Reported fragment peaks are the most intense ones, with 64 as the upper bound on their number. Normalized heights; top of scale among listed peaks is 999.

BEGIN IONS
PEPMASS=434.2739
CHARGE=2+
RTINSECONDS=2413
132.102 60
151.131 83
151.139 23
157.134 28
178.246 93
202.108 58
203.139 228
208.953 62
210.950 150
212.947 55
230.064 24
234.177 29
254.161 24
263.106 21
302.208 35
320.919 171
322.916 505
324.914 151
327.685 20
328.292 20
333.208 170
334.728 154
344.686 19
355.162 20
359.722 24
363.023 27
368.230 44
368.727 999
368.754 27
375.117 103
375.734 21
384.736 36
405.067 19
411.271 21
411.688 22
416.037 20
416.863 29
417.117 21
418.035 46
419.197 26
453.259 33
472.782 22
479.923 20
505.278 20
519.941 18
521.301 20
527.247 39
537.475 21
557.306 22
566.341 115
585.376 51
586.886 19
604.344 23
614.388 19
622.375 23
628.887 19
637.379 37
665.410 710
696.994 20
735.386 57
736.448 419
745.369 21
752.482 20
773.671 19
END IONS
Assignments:
132.10  y1 +L
203.14  y2 +A
302.21  y3 +V
614.39  y7
254.16  b2 +RP
453.26  b5 +AGA
566.34  b6 +L
665.41  b7 +V
333.21  b7^2
736.45  b8 +A
368.73  b8^2
359.72  b8-18^2
Rank 1: RPAGALVAL
Est. probability: 99%
Could also be: nothing close
PTMs: none | Explained intensity: 52% | Cleavages seen: 5 of 8 | Source protein: Peroxisomal leader peptide-processing protease (TYSND1, Q2T9J0) | Taxon: Homo sapiens | Precursor neutral mass: 866.533 Da | Residues the ladder does not order: R1-P2, A3-A5

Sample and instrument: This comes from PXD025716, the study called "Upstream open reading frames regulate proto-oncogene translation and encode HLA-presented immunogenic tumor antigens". The sample originates from Homo sapiens. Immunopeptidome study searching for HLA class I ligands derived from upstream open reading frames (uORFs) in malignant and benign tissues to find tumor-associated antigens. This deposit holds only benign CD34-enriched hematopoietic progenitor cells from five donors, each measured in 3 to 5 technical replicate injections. Sample details: material: CD34-enriched hematopoietic progenitor cells from mobilized blood; clinical group: benign (no hematological malignancy); extract: HLA class I peptides (W6/32 immunoaffinity); method: nano-LC-MS/MS, Orbitrap Fusion Lumos, CID, positive. Note that the peptides were measured with no protease digestion. Tandem mass spectra were obtained by CID.